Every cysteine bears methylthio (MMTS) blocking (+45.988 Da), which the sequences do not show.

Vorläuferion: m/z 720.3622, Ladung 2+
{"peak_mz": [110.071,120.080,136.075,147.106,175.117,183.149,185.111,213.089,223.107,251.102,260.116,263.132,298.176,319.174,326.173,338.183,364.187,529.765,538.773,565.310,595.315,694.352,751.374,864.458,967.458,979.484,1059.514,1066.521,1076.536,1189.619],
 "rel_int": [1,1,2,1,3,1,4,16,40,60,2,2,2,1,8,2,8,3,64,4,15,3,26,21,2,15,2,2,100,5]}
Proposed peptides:
1) SYLPDIGENLYR 99%
Monoisotopic mass: 1438.7092 Da; Mass error: +0.4 ppm; Explained intensity: 95%; Backbone bonds with an ion: 9 of 11; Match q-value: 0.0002; Source protein: SCP domain-containing protein (HPBE_LOCUS12267, A0A183FVD8); Species: Heligmosomoides polygyrus; Precursor neutral mass: 1438.710 Da; Specificity: one end was not made by the enzyme; Stretches of unproven order: S1-Y2, N9-L10
Peaks accounted for:
m/z 1076.536: y9+
m/z 538.773: y9++
m/z 251.102: b2+
m/z 223.107: a2+
m/z 751.374: y6+
m/z 864.458: y7+
m/z 213.089: int(PD)
m/z 979.484: y8+
m/z 595.315: y10++
m/z 364.187: b3+
m/z 326.173: int(LPD)
m/z 1189.619: y10+
m/z 565.310: y4+
m/z 529.765: y9-H2O++
m/z 694.352: y5+
m/z 175.117: y1+
m/z 1059.514: y9-NH3+
m/z 136.075: immonium Y
m/z 338.183: y2+

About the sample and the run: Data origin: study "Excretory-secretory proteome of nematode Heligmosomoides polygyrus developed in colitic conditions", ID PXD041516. The sample is from Heligmosomoides polygyrus bakeri. Sample conditions: material: excretory-secretory products; time: L4 stage (6 days post infection). The digest was prepared with trypsin. The instrument used was LTQ Orbitrap Elite.